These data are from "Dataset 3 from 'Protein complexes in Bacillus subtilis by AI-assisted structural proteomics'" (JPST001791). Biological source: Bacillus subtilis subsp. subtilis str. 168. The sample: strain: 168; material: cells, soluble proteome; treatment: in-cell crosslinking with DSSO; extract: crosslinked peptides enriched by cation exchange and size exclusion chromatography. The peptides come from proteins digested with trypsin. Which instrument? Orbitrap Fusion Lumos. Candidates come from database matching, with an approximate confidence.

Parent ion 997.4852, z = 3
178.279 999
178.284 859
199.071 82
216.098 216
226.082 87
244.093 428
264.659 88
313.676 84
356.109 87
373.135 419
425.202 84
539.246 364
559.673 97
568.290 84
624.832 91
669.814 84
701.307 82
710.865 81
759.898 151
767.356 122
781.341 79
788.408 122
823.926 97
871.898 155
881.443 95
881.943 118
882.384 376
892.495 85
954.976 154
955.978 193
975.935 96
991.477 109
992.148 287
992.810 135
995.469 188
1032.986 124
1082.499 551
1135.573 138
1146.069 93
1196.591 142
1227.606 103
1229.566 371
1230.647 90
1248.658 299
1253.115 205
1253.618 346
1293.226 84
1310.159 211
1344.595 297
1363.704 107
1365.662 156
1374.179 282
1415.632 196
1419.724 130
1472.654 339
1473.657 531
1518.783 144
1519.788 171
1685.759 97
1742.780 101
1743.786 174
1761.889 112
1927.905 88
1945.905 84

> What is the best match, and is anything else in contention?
{"NEEINTIIHAIGGGVGADFSIDDINYDK": "99%"}

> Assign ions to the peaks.
a2 = 216.098, b2-H2O = 226.082, b2 = 244.093, b3-NH3 = 356.109, b3 = 373.135, y3 = 425.202, y4 = 539.246, b10²⁺ = 568.290, b11²⁺ = 624.832, b6 = 701.307, b15²⁺ = 759.898, y6 = 767.356, b16²⁺ = 788.408, b17²⁺ = 823.926, y17²⁺ = 871.898, b18²⁺ = 881.443, b18²⁺ isotope = 881.943, y7 = 882.384, b19²⁺ = 954.976, precursor-H2O³⁺ = 991.477, y8 = 995.469, y9 = 1082.499, b10 = 1135.573, y10 = 1229.566, b11-H2O = 1230.647, b11 = 1248.658, y24²⁺ = 1253.115, y24²⁺ isotope = 1253.618, y11 = 1344.595, y26-NH3²⁺ = 1365.662, y26²⁺ = 1374.179, y12 = 1415.632, b14 = 1419.724, y13 = 1472.654, y13 isotope = 1473.657, b15 = 1518.783, b15 isotope = 1519.788, y16 = 1685.759, y17 = 1742.780, y17 isotope = 1743.786, b18 = 1761.889

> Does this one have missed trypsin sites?
None were missed.